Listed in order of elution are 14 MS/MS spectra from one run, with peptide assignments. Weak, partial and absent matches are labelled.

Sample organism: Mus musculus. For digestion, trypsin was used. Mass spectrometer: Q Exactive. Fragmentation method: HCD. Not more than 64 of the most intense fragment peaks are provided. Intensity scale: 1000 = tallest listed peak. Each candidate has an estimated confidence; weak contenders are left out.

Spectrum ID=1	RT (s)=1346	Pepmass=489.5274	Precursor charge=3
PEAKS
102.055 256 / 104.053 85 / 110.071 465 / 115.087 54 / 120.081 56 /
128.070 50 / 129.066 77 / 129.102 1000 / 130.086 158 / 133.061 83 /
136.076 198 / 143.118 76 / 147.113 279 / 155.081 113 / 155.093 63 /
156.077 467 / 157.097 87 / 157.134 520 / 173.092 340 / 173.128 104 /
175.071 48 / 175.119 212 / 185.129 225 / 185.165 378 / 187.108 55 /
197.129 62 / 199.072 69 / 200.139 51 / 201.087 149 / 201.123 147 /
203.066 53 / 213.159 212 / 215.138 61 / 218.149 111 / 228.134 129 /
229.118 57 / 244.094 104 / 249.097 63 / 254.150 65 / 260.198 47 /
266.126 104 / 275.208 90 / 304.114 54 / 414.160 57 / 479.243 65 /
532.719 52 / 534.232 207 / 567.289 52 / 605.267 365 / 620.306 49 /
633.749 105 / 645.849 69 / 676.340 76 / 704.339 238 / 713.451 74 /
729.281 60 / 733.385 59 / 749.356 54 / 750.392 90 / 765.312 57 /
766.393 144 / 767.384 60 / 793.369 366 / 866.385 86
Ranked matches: unidentified

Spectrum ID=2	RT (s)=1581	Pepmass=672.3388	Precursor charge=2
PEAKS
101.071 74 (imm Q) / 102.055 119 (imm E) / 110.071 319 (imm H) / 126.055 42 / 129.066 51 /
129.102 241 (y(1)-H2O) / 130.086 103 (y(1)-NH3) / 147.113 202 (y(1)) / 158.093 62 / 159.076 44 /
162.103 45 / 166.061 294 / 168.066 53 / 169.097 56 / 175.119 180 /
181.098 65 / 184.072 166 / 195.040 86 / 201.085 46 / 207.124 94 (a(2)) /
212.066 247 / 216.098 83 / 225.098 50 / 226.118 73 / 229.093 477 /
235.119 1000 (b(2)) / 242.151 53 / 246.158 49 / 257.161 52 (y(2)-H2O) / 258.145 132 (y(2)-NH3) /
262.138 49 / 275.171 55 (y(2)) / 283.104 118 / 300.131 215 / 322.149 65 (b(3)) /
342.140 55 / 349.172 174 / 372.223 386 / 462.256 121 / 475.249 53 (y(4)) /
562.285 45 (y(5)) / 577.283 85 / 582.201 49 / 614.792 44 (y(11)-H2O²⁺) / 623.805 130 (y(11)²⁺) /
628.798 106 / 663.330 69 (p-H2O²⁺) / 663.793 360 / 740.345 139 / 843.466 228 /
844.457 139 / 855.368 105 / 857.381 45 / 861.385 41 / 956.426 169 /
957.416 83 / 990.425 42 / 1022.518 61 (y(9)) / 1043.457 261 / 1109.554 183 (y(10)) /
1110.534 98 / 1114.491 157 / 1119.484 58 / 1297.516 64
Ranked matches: {"PHSYP[+15.9949]ALSAEQK": "45%"}

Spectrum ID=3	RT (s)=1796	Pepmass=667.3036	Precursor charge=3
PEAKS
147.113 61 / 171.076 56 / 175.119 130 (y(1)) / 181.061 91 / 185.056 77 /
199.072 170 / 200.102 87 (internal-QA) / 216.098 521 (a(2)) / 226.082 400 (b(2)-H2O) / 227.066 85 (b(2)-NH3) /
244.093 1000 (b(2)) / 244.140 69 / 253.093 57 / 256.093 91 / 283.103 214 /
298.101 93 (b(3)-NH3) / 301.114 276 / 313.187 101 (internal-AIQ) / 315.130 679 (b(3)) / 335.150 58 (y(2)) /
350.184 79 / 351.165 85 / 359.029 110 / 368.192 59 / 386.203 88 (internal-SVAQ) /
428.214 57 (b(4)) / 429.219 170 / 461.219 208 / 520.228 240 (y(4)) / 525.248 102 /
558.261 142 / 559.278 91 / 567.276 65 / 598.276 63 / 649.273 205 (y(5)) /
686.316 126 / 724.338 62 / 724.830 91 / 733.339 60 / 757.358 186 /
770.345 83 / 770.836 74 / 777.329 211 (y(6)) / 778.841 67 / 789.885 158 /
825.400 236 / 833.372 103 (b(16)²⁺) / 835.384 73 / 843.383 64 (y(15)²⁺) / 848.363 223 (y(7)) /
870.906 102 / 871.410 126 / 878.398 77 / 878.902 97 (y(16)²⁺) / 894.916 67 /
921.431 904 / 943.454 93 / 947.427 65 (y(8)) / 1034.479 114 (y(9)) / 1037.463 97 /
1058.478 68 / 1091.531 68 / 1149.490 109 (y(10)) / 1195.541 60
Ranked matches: {"NEAIQAAH[+15.9949]DSVAQEGQC[+57.0215]R": "70%"}

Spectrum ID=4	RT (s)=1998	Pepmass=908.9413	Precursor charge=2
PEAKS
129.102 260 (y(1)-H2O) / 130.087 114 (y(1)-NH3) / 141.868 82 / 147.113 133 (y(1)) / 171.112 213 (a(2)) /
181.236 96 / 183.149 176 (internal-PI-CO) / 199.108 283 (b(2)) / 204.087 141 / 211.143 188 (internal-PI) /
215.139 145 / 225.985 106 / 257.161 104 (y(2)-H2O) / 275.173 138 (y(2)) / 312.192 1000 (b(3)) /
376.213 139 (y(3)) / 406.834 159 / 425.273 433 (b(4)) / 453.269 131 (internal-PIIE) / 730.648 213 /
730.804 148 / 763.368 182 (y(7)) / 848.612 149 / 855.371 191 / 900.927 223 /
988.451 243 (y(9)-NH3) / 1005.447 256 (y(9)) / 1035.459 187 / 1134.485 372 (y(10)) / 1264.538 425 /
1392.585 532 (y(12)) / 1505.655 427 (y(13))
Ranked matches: {"TPIIEEEQNNSAN[+0.9840]TQK": "45%", "TPIIEEEQNN[+0.9840]SANTQK": "35%", "TPIIEEEQN[+0.9840]NSANTQK": "10%", "TPIIEEEQ[+0.9840]NNSANTQK": "5%"}

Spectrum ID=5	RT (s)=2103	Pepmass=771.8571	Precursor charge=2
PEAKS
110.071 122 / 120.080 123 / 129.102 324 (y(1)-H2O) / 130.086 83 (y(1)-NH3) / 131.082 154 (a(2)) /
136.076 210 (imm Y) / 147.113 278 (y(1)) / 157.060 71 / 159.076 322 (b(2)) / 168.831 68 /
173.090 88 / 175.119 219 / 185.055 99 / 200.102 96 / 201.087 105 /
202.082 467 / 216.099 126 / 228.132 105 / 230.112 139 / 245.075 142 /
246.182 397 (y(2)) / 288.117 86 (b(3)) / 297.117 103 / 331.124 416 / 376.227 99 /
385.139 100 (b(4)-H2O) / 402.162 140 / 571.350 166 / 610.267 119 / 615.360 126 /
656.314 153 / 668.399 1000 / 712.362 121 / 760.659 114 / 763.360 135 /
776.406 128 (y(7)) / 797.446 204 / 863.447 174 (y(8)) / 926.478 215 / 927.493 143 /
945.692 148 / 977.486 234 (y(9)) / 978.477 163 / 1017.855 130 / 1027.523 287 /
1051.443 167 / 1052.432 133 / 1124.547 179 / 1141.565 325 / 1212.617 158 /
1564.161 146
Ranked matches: {"SAEDYNSSNTLN[+0.9840]VK": "90%", "SAEDYNSSN[+0.9840]TLNVK": "10%"}

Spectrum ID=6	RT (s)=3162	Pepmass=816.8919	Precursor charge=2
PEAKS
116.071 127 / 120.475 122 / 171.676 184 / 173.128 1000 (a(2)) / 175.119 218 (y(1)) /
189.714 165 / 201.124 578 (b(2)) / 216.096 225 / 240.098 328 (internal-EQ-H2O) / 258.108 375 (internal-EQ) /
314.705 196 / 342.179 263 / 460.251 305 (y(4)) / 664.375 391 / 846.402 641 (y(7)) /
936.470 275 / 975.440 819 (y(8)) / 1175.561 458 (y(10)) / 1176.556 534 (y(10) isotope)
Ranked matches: {"SIEQSIEQEEGLN[+0.9840]R": "85%"}

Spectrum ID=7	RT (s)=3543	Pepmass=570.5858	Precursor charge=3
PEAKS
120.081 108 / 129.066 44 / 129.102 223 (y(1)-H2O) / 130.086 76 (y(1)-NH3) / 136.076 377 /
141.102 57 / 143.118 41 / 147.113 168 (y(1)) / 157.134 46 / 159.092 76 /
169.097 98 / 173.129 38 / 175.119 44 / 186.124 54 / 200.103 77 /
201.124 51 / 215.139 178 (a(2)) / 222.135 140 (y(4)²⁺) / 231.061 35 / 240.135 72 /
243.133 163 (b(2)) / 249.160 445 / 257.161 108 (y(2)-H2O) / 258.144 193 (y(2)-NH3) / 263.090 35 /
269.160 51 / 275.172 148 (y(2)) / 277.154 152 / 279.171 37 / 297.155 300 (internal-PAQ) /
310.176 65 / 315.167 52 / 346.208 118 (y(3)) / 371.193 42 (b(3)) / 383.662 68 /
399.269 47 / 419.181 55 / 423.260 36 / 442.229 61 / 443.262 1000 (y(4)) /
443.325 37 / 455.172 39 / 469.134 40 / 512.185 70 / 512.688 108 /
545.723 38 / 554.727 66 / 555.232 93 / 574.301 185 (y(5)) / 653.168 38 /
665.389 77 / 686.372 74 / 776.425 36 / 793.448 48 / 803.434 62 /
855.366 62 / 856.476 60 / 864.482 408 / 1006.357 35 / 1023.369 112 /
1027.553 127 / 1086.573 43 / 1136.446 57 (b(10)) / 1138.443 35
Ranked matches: {"LEQGQAIDDLMPAQK plus an iron(III) ion in place of three protons (+52.911 Da), site not determined": "90%"}

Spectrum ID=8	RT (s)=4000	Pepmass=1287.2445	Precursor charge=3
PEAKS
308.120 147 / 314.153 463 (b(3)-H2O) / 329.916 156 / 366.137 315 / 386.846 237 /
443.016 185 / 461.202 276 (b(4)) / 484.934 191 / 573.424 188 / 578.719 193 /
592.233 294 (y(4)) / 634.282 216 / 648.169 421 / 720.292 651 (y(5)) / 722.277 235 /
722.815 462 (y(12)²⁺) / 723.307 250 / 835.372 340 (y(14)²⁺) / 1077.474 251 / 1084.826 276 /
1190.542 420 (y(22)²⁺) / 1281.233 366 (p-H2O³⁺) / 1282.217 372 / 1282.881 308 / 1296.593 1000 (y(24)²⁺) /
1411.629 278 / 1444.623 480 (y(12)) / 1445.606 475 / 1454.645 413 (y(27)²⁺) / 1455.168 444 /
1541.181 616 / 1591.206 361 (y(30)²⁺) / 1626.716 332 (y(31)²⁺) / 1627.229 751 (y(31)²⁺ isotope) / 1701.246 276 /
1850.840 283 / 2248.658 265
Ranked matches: {"MSLEFATGDSTQPN[+0.9840]GGLSHTGTPKPPGVQMDQPC[+57.0215]C[+57.0215]R": "80%"}

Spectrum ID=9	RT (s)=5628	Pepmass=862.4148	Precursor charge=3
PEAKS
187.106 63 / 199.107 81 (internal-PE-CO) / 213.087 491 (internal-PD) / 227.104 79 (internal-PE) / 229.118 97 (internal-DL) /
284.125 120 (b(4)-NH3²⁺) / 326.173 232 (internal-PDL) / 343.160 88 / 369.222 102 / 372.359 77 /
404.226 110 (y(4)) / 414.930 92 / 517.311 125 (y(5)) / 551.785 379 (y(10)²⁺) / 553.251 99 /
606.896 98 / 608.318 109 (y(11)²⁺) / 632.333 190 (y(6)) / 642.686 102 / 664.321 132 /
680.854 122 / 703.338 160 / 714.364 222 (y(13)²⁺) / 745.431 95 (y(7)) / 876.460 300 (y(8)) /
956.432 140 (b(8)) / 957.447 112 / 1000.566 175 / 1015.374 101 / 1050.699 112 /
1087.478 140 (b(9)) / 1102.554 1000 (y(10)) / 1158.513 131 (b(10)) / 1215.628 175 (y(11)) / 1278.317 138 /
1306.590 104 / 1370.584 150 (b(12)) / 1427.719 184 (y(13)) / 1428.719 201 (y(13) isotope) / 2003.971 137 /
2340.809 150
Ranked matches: {"EYYKN[+0.9840]GTVMAPDLPEMLDLAGTR": "80%"}

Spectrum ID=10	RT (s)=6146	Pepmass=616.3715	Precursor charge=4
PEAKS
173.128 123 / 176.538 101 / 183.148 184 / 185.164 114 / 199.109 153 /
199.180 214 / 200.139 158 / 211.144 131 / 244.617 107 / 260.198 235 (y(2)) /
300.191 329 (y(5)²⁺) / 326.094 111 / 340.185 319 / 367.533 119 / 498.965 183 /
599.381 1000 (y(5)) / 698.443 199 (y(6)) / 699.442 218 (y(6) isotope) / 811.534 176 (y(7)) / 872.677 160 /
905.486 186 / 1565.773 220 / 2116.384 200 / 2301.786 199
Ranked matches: {"IKPTTLQVENISIGGVLVPLELK via the M+1 peak": "35%", "IKPTTLQVEN[+0.9840]ISIGGVLVPLELK": "20%"}

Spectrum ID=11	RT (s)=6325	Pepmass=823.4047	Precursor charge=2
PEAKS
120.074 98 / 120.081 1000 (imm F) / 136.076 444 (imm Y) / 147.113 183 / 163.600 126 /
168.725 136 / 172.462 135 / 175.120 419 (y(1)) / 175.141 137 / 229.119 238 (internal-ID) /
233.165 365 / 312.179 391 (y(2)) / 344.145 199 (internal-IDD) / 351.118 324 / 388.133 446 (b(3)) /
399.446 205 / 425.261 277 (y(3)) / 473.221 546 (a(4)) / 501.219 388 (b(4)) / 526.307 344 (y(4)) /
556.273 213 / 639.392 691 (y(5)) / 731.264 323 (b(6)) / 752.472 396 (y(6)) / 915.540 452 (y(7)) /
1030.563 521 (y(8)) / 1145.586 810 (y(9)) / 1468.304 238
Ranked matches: {"C[+39.9949]PFIDDYILTLHR": "70%"}

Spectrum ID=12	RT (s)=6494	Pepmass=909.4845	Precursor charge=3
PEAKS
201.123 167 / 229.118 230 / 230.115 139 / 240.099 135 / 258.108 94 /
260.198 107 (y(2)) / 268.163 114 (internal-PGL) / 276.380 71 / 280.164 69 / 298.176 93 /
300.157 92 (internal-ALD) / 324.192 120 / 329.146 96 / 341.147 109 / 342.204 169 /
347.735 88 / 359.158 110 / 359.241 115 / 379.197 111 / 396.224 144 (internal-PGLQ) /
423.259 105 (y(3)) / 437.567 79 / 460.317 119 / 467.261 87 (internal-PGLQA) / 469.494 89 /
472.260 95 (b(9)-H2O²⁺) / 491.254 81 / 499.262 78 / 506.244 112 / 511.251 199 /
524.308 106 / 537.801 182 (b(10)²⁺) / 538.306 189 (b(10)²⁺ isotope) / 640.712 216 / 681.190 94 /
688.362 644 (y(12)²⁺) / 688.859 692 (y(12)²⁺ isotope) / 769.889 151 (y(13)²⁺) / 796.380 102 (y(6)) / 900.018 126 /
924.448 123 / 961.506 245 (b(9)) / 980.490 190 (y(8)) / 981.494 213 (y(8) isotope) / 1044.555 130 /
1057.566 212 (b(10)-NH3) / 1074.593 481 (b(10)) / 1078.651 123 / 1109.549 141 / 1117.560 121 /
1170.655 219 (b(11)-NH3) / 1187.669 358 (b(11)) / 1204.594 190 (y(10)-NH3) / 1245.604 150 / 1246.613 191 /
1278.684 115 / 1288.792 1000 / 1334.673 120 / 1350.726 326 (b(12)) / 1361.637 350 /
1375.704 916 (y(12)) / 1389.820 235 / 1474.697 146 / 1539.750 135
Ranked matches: {"QVEHPLLSGLLYPGLQALDEEYLK via the M+1 peak": "85%"}

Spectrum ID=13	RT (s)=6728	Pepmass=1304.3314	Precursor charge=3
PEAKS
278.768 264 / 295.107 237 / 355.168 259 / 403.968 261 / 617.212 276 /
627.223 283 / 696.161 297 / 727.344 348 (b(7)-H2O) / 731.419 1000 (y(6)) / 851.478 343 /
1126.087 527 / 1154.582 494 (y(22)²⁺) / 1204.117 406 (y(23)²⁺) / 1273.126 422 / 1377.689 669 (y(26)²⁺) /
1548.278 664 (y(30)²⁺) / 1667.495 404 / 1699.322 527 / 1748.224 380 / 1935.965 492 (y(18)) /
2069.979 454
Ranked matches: {"ALC[+57.0215]GLTEAAAQAAYLVGISDPN[+0.9840]SQAGHQGLVDPIQFAR": "30%", "ALC[+57.0215]GLTEAAAQAAYLVGISDPNSQ[+0.9840]AGHQGLVDPIQFAR": "15%", "ALC[+57.0215]GLTEAAAQAAYLVGISDPNSQAGHQ[+0.9840]GLVDPIQFAR": "10%"}

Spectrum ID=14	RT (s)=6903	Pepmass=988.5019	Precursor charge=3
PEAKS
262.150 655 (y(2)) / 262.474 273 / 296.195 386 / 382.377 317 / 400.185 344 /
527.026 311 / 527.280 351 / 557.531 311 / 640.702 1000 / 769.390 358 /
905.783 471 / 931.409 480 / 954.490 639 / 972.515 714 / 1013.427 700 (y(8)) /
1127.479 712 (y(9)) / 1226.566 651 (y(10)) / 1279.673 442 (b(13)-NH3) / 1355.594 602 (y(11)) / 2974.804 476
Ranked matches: {"EGLIGLLQEGNTAVLVEVNC[+57.0215]ETDFVSR via the M+1 peak": "30%", "EGLIGLLQEGN[+0.9840]TAVLVEVNC[+57.0215]ETDFVSR": "20%", "EGLIGLLQ[+0.9840]EGNTAVLVEVNC[+57.0215]ETDFVSR": "5%"}